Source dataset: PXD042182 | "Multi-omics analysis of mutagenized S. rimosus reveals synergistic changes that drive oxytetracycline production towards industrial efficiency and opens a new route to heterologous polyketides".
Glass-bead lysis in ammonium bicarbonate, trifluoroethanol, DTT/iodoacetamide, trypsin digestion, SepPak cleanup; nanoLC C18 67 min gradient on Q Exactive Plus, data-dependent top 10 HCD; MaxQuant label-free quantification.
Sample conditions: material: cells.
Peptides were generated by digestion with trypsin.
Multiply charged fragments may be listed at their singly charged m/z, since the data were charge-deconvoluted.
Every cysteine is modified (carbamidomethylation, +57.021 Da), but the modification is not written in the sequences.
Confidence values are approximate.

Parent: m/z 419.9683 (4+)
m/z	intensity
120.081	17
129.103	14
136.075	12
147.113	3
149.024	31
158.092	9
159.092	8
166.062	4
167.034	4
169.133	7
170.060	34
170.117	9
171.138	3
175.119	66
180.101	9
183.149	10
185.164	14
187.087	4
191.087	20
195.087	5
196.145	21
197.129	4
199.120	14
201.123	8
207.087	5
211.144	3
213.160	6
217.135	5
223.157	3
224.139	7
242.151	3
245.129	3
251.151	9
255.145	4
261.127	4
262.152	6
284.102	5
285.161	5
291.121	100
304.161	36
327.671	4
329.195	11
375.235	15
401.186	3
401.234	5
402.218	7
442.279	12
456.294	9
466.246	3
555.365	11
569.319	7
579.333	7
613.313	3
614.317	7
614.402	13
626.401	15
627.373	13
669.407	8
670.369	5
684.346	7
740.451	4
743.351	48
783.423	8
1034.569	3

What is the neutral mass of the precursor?
Take the m/z, subtract 1.00728, multiply what remains by 4, and you get 1675.844 Da.

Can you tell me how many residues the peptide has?
Residue count: 15.

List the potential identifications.
MDLLHQGVVDGHISR, confident

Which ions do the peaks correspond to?
y1-NH3 158.092 | y1 175.119 | y2-NH3 245.129 | y2 262.152 | y5 2+ 285.161 | y3 375.235 | y11 3+ 402.218 | y5 569.319 | y6 684.346 | b14-NH3 2+ 743.351 | y7 783.423

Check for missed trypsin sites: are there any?
Missed sites: 0.